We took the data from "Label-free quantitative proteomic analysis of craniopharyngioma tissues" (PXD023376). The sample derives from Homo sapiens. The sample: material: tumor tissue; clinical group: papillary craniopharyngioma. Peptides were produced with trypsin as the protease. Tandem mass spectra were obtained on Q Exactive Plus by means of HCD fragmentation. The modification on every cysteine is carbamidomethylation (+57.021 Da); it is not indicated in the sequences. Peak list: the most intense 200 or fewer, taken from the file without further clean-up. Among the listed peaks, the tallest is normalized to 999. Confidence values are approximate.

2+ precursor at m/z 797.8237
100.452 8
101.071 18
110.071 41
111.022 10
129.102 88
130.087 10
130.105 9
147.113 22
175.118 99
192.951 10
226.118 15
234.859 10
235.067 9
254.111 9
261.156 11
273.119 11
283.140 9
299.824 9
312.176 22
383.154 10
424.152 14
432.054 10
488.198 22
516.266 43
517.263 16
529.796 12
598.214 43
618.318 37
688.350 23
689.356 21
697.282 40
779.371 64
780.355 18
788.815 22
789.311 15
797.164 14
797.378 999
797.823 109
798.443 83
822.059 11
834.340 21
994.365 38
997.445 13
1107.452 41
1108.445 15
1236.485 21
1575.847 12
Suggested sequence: DDKELCHVCCMK (90%)
Precursor mass error: -5.0 ppm; Matched intensity: 24%; Protein match: Disintegrin and metalloproteinase domain-containing protein 10 (ADAM10, O14672); Protein positions: 589-600
Annotated peaks:
* 147.11 = y1
* 598.21 = y4
* 697.28 = y5
* 834.34 = y6
* 994.37 = y7
* 1107.45 = y8
* 488.20 = b4
* 997.45 = b8
* 129.10 = y1-H2O
* 130.09 = y1-NH3
* 788.82 = prec-H2O^2
* 797.82 = prec^2
* 110.07 = H immonium
* 130.11 = y1-H2O+i
* 789.31 = prec-H2O^2+i